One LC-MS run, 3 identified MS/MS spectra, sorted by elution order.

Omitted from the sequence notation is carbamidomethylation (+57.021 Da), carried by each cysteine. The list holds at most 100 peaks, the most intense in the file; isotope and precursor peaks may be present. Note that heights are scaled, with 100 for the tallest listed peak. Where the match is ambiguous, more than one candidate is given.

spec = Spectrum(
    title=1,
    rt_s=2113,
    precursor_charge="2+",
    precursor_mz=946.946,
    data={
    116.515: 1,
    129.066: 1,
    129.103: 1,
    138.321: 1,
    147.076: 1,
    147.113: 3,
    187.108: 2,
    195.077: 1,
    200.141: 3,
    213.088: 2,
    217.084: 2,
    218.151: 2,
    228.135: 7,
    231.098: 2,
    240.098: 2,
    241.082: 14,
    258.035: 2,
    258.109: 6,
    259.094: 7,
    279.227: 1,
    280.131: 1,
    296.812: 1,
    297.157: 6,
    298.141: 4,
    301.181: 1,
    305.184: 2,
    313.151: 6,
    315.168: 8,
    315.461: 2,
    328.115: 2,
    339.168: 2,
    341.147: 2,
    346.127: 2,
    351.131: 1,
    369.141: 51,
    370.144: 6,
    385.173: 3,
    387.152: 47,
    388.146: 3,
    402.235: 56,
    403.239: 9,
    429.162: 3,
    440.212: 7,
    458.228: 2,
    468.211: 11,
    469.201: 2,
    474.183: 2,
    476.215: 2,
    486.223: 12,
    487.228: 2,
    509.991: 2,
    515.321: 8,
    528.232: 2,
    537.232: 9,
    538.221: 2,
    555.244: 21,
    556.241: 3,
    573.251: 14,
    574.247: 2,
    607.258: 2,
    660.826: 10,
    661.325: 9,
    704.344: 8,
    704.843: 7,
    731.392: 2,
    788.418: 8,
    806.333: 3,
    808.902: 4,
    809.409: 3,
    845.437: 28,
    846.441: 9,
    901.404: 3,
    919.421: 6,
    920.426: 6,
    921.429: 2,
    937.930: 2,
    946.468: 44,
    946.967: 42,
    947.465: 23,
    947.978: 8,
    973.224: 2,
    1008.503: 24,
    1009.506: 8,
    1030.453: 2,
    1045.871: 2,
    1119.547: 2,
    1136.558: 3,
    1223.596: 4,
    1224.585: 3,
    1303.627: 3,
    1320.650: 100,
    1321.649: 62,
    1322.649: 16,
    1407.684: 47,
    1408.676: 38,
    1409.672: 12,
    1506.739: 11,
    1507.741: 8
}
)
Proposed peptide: EEQVSPSQYGGSELPSAK - confident
Elemental formula: C80H125N21O32
Fragment assignments:
1320.650	y13
1321.649	y13 13C
402.235	y4
369.141	b3-H2O
1407.684	y14
387.152	b3
1408.676	y14 13C
845.437	y9
1008.503	y10
555.244	b5-H2O
1322.649	y13 13C2
241.082	b2-H2O
573.251	b5
486.223	b4
1409.672	y14 13C2
468.211	b4-H2O
1506.739	y15
660.826	y13 2+
846.441	y9 13C
661.325	y13 2+ 13C
403.239	y4 13C
515.321	y5
704.344	y14 2+
1009.506	y10 13C
788.418	y8
1507.741	y15 13C
315.168	internal QVS
228.135	internal QV
259.094	b2
704.843	y14 2+ 13C
258.109	internal EQ
297.157	internal QVS-H2O
370.144	b3-H2O 13C
313.151	internal PSQ
808.902	y16-H2O 2+
1223.596	y12
1136.558	y11
200.141	y2-H2O
1303.627	y13-NH3
147.113	y1
809.409	y16-H2O 2+ 13C
476.215	internal PSQY
305.184	y3
487.228	b4 13C
731.392	y7
458.228	a4
187.108	internal VS
1030.453	b9-H2O
1119.547	y11-NH3
217.084	internal SE
231.098	a2
240.098	internal EQ-H2O
218.151	y2
129.103	y1-H2O

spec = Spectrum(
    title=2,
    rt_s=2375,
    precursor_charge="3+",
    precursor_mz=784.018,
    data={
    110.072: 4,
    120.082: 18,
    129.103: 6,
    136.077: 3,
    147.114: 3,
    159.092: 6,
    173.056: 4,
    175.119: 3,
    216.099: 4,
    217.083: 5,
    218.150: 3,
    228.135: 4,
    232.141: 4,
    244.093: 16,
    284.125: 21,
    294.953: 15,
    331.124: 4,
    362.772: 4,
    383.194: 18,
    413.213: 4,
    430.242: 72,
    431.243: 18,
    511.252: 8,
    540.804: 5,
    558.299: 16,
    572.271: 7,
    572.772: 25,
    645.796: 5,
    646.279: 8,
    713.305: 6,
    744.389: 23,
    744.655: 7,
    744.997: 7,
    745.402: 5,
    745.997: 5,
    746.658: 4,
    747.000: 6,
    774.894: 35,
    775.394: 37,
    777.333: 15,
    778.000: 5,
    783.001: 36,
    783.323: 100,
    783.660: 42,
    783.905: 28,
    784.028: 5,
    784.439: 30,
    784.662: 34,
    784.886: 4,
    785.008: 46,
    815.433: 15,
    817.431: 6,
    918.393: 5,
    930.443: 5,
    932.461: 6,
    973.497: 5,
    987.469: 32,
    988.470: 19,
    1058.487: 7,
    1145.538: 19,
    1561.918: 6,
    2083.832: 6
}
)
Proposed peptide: [Acetyl]-DGAVQNSFSEQSAGDAWQPTGR - probable
Elemental formula: C98H144N30O38
Fragment assignments:
430.242	y4
987.469	y9
744.389	y6
988.470	y9 13C
1145.538	y11
431.243	y4 13C
120.082	immonium F
558.299	y5
244.093	internal AGD
159.092	immonium W
930.443	y8
413.213	y4-NH3
216.099	internal SAG
232.141	y2
228.135	internal GAV
331.124	internal SAGD
175.119	y1

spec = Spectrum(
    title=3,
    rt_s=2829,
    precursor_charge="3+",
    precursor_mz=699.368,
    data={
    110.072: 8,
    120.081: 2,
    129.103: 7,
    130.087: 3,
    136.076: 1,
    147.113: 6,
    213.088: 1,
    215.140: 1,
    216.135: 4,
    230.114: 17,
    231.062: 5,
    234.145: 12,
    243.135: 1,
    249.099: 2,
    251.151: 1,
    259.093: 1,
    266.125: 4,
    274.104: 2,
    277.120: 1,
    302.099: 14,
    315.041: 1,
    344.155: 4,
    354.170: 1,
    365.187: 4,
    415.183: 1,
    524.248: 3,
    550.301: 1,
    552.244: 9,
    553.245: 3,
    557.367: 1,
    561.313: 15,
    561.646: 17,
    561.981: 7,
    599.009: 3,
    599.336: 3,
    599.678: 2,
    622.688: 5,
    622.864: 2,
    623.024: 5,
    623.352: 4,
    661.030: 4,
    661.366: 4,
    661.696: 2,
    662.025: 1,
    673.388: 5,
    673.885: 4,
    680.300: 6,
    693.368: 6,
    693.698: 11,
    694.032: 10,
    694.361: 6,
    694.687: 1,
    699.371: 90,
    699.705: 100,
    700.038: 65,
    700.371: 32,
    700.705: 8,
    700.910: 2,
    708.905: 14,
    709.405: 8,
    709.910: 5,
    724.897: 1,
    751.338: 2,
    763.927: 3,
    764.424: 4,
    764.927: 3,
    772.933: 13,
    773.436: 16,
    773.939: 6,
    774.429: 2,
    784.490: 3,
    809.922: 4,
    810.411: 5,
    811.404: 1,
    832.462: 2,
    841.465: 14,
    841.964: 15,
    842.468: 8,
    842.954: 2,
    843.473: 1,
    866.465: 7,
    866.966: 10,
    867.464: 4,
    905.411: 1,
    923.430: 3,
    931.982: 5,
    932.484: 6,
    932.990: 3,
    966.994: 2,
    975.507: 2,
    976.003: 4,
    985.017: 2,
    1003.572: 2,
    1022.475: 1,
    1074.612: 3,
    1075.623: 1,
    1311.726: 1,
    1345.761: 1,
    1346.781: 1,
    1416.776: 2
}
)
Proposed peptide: DDALHQATAVANLRAALMSK - confident
Elemental formula: C88H150N28O29S
Fragment assignments:
699.705	p 3+ 13C
699.371	p 3+
700.038	p 3+ 13C2
700.371	p 3+ 13C3
773.436	y15 2+ 13C
841.964	y16 2+ 13C
708.905	y14 2+
841.465	y16 2+
302.099	b3
772.933	y15 2+
234.145	y2
693.698	p-NH3 3+
694.032	p-NH3 3+ 13C
866.966	b17 2+ 13C
552.244	b5
709.405	y14 2+ 13C
110.072	immonium H
842.468	y16 2+ 13C2
866.465	b17 2+
129.103	y1-H2O
680.300	b6
773.939	y15 2+ 13C2
147.113	y1
694.361	p-NH3 3+ 13C2
932.484	b18 2+ 13C
693.368	p-H2O 3+
709.910	y14 2+ 13C2
931.982	b18 2+
623.024	y18 3+ 13C
673.388	y13 2+
622.688	y18 3+
231.062	b2
673.885	y13 2+ 13C
809.922	b16 2+
867.464	b17 2+ 13C2
266.125	internal HQ
661.366	y19 3+ 13C
976.003	b19 2+ 13C
764.424	y15-NH3 2+
661.030	y19 3+
365.187	y3
216.135	y2-H2O
763.927	y15-H2O 2+
524.248	a5
764.927	y15-NH3 2+ 13C
130.087	y1-NH3
923.430	b9
1074.612	y10
599.009	y17 3+
553.245	b5 13C
932.990	b18 2+ 13C2
966.994	b19-NH3 2+
975.507	b19 2+
622.864	y12 2+
1003.572	y9
661.696	y19 3+ 13C2
751.338	b7
274.104	a3
832.462	y16-H2O 2+
1075.623	y10 13C
415.183	b4
1345.761	y13
251.151	internal LH
662.025	y19 3+ 13C3
905.411	b9-H2O

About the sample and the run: The analysed material came from Homo sapiens. The protease here was trypsin. These are HCD spectra.